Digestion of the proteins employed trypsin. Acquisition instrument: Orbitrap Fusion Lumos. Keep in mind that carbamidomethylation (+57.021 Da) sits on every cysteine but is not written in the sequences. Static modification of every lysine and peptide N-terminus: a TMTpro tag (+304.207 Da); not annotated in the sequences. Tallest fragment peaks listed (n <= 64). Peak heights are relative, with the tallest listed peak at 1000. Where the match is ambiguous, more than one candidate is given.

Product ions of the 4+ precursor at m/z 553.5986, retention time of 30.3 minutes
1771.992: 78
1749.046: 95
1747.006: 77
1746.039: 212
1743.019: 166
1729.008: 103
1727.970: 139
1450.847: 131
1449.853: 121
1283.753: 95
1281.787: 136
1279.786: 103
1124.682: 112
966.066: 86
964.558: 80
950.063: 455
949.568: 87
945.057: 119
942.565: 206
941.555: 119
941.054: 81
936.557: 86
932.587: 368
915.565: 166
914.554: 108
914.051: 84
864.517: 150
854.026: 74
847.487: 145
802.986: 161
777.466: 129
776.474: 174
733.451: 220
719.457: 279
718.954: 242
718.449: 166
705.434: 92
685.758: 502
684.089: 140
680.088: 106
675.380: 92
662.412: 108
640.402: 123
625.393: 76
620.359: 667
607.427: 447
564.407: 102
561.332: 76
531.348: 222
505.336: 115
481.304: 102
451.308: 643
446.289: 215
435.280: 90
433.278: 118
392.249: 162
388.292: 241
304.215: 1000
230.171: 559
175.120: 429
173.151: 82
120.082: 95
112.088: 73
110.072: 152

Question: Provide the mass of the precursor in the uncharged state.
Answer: From (m/z − 1.00728) × 4 we get 2210.365 Da.

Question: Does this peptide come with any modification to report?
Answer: No modifications to list.

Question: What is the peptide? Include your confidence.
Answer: SIDLNKPIDKR (confidence 0.99)

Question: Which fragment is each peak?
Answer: 175.120 y1 +R, 607.427 y2 +K, 304.215 y2²⁺, 932.587 y5 +PID, 531.348 y8³⁺ +LNK, 854.026 y9²⁺ +D, 392.249 b1 +S, 505.336 b2 +I, 620.359 b3 +D, 733.451 b4 +L, 847.487 b5 +N, 1279.786 b6 +K, 640.402 b6²⁺, 802.986 b9²⁺ +PID, 705.434 y3-NH3, 915.565 y5-NH3, 112.088 immonium R-NH3

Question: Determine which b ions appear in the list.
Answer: b1, b2, b3, b4, b5, b6 and b9.

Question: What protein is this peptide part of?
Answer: Dystrophia myotonica WD repeat-containing protein (Dmwd, Q08274), residues 145 to 155.

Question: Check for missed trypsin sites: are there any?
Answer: The enzyme failed to cut after K10, giving a count of 1.

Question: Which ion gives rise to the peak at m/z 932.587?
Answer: The signal at m/z 932.587 is annotated y5: the last 5 residues (PIDKR), charge 1+.